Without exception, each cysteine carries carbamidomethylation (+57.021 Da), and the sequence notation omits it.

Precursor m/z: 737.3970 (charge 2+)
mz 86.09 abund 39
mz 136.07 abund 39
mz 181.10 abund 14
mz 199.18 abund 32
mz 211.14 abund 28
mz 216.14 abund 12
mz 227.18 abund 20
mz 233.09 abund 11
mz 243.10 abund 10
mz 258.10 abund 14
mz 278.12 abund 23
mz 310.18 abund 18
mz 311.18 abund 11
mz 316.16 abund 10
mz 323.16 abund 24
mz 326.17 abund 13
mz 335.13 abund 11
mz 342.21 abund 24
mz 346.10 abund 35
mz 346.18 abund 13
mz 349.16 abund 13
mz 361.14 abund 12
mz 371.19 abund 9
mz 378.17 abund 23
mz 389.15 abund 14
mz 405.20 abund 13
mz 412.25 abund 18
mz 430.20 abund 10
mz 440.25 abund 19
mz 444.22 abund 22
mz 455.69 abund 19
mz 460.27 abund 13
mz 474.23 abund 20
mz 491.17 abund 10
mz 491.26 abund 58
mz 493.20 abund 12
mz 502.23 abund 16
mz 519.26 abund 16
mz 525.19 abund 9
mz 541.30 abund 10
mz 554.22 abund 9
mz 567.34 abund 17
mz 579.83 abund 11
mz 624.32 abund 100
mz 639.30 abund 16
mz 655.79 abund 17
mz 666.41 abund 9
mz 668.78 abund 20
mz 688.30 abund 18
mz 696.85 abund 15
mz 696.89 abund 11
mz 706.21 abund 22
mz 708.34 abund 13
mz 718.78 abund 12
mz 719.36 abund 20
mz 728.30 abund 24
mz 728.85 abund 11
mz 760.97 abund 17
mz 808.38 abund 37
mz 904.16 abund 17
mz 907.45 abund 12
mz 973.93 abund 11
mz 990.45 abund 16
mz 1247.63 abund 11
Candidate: LLPTAAVTANPDYK - 90%
Modified residues: none
Elemental formula: C67H108N16O21
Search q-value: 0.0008
Protein: Putative uridine kinase (L484_012564, W9QCL4)
Location: 92-105
Residues whose order the peaks leave open: P3-A6, T8-D12, Y13-K14
Peak annotations: {"y12^2": 624.32, "immonium Y": 136.07, "immonium L/I": 86.09, "y7": 808.38, "a2": 199.18, "b2": 227.18, "y2": 310.18, "b6": 567.34, "y8": 907.45, "y12": 1247.63, "b7": 666.41}

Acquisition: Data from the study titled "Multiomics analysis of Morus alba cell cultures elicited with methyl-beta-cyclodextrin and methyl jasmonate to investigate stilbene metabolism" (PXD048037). The sample derives from Morus alba. Sample details: material: suspension culture cells; extract: total protein, phenol extraction, tryptic digest. Enzymatic digestion was performed using trypsin. Run on 6550 iFunnel Q-TOF LC/MS, fragmented with CID.